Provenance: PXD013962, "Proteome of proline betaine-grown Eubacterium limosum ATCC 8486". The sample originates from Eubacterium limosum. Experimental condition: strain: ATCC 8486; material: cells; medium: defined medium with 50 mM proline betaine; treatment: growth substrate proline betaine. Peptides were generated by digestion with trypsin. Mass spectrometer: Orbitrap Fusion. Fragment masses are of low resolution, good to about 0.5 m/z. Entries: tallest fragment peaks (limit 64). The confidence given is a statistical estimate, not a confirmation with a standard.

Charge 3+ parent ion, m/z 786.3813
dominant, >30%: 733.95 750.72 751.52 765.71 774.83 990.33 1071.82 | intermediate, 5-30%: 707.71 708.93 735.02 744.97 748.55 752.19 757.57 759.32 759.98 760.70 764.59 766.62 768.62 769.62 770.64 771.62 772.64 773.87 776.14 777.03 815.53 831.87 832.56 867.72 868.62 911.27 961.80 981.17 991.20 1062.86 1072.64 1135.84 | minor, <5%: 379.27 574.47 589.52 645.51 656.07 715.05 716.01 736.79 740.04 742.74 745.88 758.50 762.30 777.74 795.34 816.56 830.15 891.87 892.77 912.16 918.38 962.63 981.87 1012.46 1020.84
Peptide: NTYGTSAVPLMFTGDKAPETEK - 90%
Calculated monoisotopic mass: 2356.1257 Da
Precursor mass error: -1.5 ppm
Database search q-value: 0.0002
Explained peaks:
| m/z | ion |
|---|---|
| 1071.82 | y20++ |
| 990.33 | y19++ |
| 733.95 | y13++ |
| 911.27 | y17++ |
| 867.72 | y16++ |
| 961.80 | y18++ |
| 831.87 | y15++ |
| 981.17 | y19-H2O++ |
| 379.27 | b3 |